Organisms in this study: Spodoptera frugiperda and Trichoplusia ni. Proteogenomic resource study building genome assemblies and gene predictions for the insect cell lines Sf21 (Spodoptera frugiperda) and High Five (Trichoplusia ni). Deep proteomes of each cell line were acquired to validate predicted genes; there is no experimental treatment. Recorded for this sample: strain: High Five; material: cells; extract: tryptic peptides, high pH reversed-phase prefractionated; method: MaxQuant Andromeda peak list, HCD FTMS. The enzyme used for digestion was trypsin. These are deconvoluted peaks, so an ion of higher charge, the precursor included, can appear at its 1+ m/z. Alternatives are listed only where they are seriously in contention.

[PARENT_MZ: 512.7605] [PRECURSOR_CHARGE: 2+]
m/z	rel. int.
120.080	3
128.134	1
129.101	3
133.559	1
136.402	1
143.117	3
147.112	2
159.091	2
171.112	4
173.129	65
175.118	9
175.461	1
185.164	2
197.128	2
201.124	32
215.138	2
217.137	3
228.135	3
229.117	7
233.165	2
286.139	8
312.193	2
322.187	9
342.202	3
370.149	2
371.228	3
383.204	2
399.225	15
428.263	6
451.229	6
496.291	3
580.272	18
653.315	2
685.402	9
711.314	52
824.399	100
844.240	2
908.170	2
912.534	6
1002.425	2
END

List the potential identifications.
{"TVIMEEFR": 0.99}

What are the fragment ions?
  120.080 imm F
  173.129 a2
  175.118 y1
  201.124 b2
  322.187 y2
  451.229 y3
  580.272 y4
  711.314 y5
  824.399 y6

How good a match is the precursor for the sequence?
+0.5 ppm, based on a calculated m/z of 512.7602.